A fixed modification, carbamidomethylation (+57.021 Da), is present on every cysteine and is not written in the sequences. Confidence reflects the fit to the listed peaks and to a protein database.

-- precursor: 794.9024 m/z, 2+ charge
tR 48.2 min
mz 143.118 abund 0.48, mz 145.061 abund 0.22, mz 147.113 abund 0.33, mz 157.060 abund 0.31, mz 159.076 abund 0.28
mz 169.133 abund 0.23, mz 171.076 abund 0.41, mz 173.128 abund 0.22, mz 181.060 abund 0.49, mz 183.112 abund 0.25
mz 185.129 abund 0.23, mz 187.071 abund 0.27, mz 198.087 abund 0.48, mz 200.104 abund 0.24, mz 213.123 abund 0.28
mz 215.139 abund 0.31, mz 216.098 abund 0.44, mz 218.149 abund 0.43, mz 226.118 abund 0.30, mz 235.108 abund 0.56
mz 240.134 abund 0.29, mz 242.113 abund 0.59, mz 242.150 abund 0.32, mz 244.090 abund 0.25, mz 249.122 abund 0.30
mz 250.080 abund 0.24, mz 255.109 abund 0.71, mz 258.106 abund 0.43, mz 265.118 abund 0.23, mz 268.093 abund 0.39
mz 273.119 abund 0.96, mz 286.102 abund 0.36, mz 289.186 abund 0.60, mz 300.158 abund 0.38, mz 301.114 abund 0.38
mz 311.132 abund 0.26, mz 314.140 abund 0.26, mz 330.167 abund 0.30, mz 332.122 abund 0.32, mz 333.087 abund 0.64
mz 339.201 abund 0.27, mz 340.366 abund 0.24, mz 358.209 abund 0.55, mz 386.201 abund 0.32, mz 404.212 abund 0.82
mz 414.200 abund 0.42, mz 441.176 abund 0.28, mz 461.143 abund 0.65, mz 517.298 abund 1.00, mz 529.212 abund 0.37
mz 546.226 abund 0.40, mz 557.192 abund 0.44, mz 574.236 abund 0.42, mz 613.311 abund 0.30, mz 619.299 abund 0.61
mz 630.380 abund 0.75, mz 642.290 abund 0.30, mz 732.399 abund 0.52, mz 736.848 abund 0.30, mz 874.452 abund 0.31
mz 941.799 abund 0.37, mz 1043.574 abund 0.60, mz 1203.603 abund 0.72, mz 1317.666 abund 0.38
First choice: GSAGICGDQIIIDAAK
Match probability: 0.99
Modifications: only the fixed ones
Molecular formula: C66H113N19O24S
Calculated mass: 1587.7927 Da
From protein: Aminopeptidase (MMYC01_204192, A0A175W353)
Location: 677-692
Fragment matches:
* 145.061 = b2
* 147.113 = y1
* 198.087 = b3-H2O
* 216.098 = b3
* 218.149 = y2
* 242.150 = int(AGI)
* 255.109 = b4-H2O
* 258.106 = int(DAA)
* 273.119 = b4
* 289.186 = y3
* 301.114 = int(GDQ)
* 333.087 = int(CGD)
* 358.209 = a5
* 386.201 = b5
* 404.212 = y4
* 414.200 = int(GDQI)
* 461.143 = int(CGDQ)
* 517.298 = y5
* 546.226 = b6
* 630.380 = y6
* 1043.574 = y10
* 1203.603 = y11

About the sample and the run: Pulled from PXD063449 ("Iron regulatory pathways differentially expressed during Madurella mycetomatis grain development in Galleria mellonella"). Biological source: Madurella mycetomatis. Sample conditions: strain: MM55; material: mycelia; treatment: iron limitation; time: 7 days; medium: iron-deplete yeast nitrogen base with glucose and glutamine, pH 6.5; extract: SDS lysate, FASP tryptic digest. The peptides result from digestion with trypsin. Acquired on Q Exactive with HCD.